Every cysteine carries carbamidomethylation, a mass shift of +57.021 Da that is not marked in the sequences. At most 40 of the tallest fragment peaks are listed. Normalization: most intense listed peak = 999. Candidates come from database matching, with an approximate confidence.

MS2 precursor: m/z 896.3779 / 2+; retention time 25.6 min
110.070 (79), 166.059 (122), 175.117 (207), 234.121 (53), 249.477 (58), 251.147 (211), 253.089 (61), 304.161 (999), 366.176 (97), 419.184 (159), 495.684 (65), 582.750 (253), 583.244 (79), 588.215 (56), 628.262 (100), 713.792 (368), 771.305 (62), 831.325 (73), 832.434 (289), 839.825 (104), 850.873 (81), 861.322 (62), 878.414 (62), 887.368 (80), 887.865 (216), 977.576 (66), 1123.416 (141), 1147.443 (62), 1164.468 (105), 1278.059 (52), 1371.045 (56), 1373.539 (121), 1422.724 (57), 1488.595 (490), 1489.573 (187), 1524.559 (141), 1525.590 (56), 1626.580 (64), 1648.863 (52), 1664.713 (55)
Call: IHDFDCQWRDDER
Probability: 99%
Theoretical neutral mass: 1790.7431 Da
Intensity explained: 70%
Observed mass: 1790.741 Da
Assigned peaks:
110.070 79 Imm-H
166.059 122 none
175.117 207 y1
234.121 53 none
249.477 58 none
251.147 211 b2
253.089 61 int HD
304.161 999 y2
366.176 97 b3
419.184 159 y3
495.684 65 none
582.750 253 y8^2
583.244 79 none
588.215 56 none
628.262 100 b5
713.792 368 y10^2
771.305 62 y11^2
831.325 73 y12-NH3^2
832.434 289 none
839.825 104 y12^2
850.873 81 none
861.322 62 none
878.414 62 none
887.368 80 precursor-H2O^2
887.865 216 precursor-NH3^2
977.576 66 none
1123.416 141 none
1147.443 62 y8-NH3
1164.468 105 y8
1278.059 52 none
1371.045 56 none
1373.539 121 b10
1422.724 57 none
1488.595 490 b11
1489.573 187 none
1524.559 141 y11-NH3
1525.590 56 none
1626.580 64 none
1648.863 52 none
1664.713 55 none

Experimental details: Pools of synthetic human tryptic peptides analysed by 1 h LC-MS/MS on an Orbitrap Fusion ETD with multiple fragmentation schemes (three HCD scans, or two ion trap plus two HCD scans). Experimental condition: run type: standard. Tandem mass spectra were obtained by HCD. These are synthetic peptides, not a digest.